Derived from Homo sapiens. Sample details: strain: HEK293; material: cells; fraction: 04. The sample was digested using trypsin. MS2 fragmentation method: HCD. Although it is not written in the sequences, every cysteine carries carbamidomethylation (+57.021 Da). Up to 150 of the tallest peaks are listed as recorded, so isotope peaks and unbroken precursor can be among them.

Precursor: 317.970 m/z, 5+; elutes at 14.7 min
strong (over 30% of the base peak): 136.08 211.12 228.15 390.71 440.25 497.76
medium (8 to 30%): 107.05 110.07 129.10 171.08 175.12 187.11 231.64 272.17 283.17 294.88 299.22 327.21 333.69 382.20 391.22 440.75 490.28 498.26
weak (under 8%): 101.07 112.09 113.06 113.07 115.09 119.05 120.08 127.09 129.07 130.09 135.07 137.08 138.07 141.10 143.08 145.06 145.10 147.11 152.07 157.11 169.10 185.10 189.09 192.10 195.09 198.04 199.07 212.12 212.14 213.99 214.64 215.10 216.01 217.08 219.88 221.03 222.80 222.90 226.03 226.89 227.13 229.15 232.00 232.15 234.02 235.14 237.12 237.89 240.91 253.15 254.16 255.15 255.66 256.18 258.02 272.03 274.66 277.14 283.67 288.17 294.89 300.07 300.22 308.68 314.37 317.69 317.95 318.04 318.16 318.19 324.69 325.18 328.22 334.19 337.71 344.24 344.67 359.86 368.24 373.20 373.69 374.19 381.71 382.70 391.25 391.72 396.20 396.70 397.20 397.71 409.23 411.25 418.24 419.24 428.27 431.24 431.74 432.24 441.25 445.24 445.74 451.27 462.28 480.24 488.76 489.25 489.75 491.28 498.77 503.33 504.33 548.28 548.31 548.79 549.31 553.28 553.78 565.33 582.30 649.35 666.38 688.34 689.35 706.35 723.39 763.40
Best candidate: ARVYTDVNTHRPR via the M+1 peak (90%)
Modifications: none; Share of listed intensity explained: 71%; Bonds covered: 11 of 12; Stretches of unproven order: A1-R2
Annotation: imm. H (110.07) | imm. R-NH3 (112.09) | imm. Y (136.08) | imm. Y+i (137.08) | y1-H2O (157.11) | y1 (175.12) | DV-CO internal (187.11) | TD-CO internal (189.09) | TD-H2O internal (199.07) | b2-NH3 (211.12) | b2-NH3+i (212.12) | y3²⁺ (214.64) | DV internal (215.10) | TD internal (217.08) | y5³⁺ (222.80) | b2 (228.15) | b2+i (229.15) | y2-H2O (254.16) | y2-NH3 (255.15) | RV internal (256.18) | y2 (272.17) | y4-NH3²⁺ (274.66) | y4²⁺ (283.17) | y4²⁺+i (283.67) | a3 (299.22) | a3+i (300.22) | precursor-NH3⁵⁺ (314.37) | y5-H2O²⁺ (324.69) | y5-NH3²⁺ (325.18) | b3 (327.21) | b3+i (328.22) | y5²⁺ (333.69) | y5²⁺+i (334.19) | b6-H2O²⁺ (344.67) | y6-H2O²⁺ (381.71) | y6-NH3²⁺ (382.20) | y6-NH3²⁺+i (382.70) | y6²⁺ (390.71) | y6²⁺+i (391.22) | y6²⁺+2i (391.72) | y3-NH3 (411.25) | RVY internal (419.24) | y3 (428.27) | y7-H2O²⁺ (431.24) | y7-NH3²⁺ (431.74) | y7-NH3²⁺+i (432.24) | y7²⁺ (440.25) | y7²⁺+i (440.75) | y7²⁺+2i (441.25) | a4 (462.28) | y8-H2O²⁺ (488.76) | y8-NH3²⁺ (489.25) | y8-NH3²⁺+i (489.75) | b4 (490.28) | b4+i (491.28) | y8²⁺ (497.76) | y8²⁺+i (498.26) | y8²⁺+2i (498.77) | y9²⁺ (548.28) | y4-NH3 (548.31) | y9²⁺+i (548.79) | y4-NH3+i (549.31) | y4 (565.33) | y5-NH3 (649.35) | y5 (666.38) | b6-H2O (688.34) | b6-H2O+i (689.35) | b6 (706.35) | y6-NH3 (763.40)